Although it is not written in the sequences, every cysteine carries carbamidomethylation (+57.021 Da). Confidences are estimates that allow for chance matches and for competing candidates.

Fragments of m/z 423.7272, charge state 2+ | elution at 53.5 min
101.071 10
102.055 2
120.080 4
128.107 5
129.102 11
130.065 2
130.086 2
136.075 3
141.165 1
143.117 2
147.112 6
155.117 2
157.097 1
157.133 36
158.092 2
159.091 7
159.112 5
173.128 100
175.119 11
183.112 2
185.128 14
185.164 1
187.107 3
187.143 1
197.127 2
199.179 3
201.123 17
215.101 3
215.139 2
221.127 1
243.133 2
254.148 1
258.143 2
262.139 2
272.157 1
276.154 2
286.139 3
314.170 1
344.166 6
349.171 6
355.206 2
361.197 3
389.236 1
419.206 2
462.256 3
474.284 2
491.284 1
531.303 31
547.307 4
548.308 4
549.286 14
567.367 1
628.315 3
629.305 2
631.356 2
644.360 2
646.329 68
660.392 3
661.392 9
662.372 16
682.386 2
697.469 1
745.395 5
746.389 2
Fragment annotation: 175.119 [y1 +R] | 361.197 [y2 +W] | 474.284 [y3 +L] | 531.303 [y4 +G] | 646.329 [y5 +D] | 745.395 [y6 +V] | 201.123 [b2 +TV] | 158.092 [y1-NH3] | 628.315 [y5-H2O] | 629.305 [y5-NH3] | 183.112 [b2-H2O] | 173.128 [a2] | 187.107 [int VD-CO] | 215.101 [int VD] | 286.139 [int DGL] | 159.091 [imm(W)]
Top hit: TVDGLWR (0.99)
Modified residues: none
Molecular formula: C38H59N11O11
Precursor mass error: +0.3 ppm
Explained intensity: 56%
Residues whose order the peaks leave open: none

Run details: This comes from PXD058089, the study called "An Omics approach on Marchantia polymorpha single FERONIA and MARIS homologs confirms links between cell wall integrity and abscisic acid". The material is from Marchantia polymorpha. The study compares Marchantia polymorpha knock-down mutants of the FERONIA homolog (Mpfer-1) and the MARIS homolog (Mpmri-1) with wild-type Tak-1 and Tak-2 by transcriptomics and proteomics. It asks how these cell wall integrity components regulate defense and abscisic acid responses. Conditions of this sample: run type: fraction series; material: thallus with rhizoids; pooled conditions: Tak-1, Tak-2, Mpfer-1, Mpmri-1; extract: strong cation exchange fractionation; fraction: SCX fraction 7. The enzyme used for digestion was trypsin. Note that the data were acquired on Q Exactive Plus with HCD fragmentation.